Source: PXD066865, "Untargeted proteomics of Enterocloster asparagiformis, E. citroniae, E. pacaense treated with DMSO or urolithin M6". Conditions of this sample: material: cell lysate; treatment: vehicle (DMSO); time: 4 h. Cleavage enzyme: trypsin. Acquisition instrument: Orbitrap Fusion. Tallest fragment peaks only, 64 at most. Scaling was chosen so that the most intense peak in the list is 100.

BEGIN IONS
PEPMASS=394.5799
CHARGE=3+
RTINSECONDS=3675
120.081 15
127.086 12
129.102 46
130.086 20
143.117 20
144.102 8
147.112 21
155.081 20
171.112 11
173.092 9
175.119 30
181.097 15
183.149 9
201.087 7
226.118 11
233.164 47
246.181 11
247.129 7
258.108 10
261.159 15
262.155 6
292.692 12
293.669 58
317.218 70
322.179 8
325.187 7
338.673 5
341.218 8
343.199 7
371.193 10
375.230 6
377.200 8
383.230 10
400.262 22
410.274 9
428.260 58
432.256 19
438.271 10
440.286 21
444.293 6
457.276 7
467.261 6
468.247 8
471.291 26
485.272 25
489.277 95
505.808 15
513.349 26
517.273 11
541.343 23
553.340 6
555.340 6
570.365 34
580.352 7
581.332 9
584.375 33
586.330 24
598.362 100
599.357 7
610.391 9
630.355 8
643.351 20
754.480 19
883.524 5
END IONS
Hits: {"AVKELGIPLNK": "80%", "AVKEGLIPLNK": "20%"}
The order of two neighbouring residues is in doubt.
Observed mass: 1180.718 Da
Annotated peaks, taking the likeliest candidate:
y1-H2O: 129.102
y5: 584.375
y4: 471.291
y1: 147.112
y1-NH3: 130.086
a2: 143.117
y7: 754.480
y5++: 292.692
b2: 171.112
internal IPLN: 438.271
b6-NH3: 581.332
internal PLN: 325.187
y8: 883.524